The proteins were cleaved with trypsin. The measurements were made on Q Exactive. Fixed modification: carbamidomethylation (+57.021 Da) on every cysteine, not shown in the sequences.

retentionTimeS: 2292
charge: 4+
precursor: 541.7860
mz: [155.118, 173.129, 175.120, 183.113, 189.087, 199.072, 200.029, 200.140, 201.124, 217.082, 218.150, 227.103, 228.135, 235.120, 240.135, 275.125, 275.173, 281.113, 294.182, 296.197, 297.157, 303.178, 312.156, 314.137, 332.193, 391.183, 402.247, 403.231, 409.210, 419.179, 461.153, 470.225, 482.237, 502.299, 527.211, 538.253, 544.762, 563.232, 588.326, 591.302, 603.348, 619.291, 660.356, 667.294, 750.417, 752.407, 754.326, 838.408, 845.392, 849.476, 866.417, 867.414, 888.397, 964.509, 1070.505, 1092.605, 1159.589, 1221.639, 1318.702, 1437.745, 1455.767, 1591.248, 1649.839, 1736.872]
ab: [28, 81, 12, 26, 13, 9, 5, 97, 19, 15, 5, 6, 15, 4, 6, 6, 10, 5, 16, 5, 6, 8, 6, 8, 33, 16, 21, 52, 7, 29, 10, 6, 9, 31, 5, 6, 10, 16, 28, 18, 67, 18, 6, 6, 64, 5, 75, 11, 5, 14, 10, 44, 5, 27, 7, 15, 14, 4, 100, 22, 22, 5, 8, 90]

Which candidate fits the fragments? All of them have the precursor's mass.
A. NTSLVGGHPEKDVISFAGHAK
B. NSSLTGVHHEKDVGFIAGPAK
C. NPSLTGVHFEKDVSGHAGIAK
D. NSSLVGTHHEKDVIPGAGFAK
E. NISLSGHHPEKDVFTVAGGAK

Pick E, NISLSGHHPEKDVFTVAGGAK.

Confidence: secure
Ions assigned:
* 200.140 = a2
* 201.124 = y2-NH3
* 218.150 = y2
* 227.103 = int. PE
* 228.135 = b2
* 235.120 = int. HP
* 275.125 = int. HH
* 275.173 = y3
* 297.157 = b3-H2O
* 332.193 = y4
* 403.231 = y5
* 419.179 = int. SGHH
* 470.225 = int. PEKD
* 502.299 = y6
* 603.348 = y7
* 750.417 = y8
* 849.476 = y9
* 964.509 = y10
* 1092.605 = y11
* 1221.639 = y12
* 1318.702 = y13
* 1437.745 = y14-H2O
* 1455.767 = y14
* 1649.839 = y16
* 1736.872 = y17
Probable co-eluting peptide: DTISEEDFK (2+, m/z 542.25): b2 217.082, y2 294.182, y3 409.210, y4 538.253, y5 667.294, y6 754.326, y7 867.414